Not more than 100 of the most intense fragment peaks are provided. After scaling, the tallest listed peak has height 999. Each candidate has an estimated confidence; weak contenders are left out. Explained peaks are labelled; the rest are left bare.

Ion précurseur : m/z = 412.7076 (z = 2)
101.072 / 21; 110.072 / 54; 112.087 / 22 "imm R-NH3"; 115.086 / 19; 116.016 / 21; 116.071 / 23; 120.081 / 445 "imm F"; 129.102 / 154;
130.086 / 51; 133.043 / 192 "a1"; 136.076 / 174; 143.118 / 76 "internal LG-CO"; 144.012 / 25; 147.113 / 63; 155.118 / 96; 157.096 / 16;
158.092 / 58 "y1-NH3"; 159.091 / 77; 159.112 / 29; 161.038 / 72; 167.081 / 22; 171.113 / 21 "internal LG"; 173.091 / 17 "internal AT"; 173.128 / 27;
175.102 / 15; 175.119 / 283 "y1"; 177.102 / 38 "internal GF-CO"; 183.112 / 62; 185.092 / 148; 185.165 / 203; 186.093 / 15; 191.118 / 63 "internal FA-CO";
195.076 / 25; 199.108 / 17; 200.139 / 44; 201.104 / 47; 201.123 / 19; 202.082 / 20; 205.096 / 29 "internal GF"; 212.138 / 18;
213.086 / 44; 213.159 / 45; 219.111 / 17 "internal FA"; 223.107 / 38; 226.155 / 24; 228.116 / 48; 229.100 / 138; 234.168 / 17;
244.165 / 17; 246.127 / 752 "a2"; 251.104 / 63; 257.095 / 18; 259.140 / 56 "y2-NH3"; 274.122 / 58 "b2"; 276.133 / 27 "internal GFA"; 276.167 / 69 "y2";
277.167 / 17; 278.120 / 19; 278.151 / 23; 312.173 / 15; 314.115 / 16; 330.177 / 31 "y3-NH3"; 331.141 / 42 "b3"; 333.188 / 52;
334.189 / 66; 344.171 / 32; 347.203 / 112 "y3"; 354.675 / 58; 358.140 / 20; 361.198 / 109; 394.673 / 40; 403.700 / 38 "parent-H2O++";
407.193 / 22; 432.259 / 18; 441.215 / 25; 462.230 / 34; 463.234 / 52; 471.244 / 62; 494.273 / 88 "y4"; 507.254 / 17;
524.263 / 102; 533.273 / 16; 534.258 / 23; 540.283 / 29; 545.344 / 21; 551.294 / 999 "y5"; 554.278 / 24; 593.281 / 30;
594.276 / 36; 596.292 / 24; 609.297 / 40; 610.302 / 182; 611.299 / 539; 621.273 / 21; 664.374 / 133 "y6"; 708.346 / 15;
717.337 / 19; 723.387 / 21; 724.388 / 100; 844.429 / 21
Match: C(cam)LGFATR
ID confidence: 0.99
Modifications: carbamidomethylation on C1
Chemical formula: C35H57N11O10S
Theoretical neutral mass: 823.4011 Da
Share of listed intensity explained: 48%
Protein: Protein-glutamine gamma-glutamyltransferase K (Tgm1, Q9JLF6)
Location: 389-395
Taxon: Mus musculus
Precursor neutral mass: 823.401 Da
Stretches of unproven order: none

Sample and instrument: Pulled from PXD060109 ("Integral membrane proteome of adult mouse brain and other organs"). Biological source: Mus musculus. Experimental condition: genotype: wild type; material: kidney; extract: integral membrane fraction (carbonate-extracted); time: adult. Enzyme: trypsin.